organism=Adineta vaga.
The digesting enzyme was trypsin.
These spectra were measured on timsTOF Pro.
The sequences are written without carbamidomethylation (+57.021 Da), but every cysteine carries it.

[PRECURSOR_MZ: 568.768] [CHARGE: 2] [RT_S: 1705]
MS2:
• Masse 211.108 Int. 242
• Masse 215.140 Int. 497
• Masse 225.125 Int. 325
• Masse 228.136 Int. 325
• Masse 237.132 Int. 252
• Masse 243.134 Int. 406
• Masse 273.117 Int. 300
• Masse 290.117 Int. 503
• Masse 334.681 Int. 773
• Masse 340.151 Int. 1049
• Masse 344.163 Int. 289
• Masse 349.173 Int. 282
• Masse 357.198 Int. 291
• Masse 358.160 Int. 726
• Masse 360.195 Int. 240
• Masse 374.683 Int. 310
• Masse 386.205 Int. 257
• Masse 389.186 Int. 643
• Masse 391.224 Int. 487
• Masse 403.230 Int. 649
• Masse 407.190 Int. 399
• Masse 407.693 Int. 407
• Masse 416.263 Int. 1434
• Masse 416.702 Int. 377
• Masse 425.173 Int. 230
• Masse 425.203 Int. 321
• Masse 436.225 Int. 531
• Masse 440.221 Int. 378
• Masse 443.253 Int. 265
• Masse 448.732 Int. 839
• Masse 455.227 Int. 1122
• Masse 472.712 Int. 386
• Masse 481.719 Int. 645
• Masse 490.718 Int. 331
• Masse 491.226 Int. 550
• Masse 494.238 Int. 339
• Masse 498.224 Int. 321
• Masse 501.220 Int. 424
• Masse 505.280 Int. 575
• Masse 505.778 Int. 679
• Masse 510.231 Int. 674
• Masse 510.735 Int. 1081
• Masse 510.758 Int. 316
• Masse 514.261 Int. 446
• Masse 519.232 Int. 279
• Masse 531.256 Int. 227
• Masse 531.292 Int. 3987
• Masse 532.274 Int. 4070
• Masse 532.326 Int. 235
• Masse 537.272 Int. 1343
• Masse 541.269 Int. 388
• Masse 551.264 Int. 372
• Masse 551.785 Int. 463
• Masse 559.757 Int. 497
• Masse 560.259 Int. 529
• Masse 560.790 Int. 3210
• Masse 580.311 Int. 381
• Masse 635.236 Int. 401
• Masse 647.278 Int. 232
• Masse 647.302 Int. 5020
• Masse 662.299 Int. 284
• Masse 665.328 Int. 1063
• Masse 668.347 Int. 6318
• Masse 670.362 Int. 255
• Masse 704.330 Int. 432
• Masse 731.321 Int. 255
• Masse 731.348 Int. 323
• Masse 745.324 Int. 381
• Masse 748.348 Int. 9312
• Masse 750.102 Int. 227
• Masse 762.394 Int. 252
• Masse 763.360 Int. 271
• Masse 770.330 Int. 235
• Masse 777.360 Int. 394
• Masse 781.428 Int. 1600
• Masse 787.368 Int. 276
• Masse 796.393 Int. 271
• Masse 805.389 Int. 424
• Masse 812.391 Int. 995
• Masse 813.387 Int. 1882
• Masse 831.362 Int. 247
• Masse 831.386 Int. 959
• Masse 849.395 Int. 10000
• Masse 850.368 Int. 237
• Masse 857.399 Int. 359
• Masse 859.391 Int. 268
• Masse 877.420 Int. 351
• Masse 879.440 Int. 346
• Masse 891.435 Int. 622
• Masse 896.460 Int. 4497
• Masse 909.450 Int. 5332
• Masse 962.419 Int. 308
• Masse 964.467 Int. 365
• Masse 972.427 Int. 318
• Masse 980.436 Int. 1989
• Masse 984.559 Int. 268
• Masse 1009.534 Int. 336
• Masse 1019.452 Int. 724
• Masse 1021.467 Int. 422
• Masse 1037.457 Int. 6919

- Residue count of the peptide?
  10 residues long.

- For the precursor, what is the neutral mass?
  1135.521 Da = 2 × (m/z − 1.00728).

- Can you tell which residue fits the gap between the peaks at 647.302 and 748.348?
  Peak-to-peak difference 101.046; matches threonine (T), residue mass 101.048.

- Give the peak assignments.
  internal EI-28 215.14, internal EI-18 225.13, internal EI 243.13, y2-17 273.12, internal GMT 290.12, internal DEI-18 340.15, internal DEI 358.16, y6^2 374.68, y3-17 386.21, b4 389.19, y3 403.23, y7^2 425.20, y8-18^2 481.72, y8^2 490.72, y9-18^2 510.23, y4-18 514.26, y9^2 519.23, y4 532.27, precursor-18^2 559.76, precursor-17^2 560.26, y5 647.30, y6-17 731.32, y6 748.35, y7-18 831.39, y7 849.40, b9 962.42, y8 980.44, y9-18 1019.45, y9 1037.46

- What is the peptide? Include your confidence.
  VGMTTDEIDR
P(correct): 0.99
Could also be: none found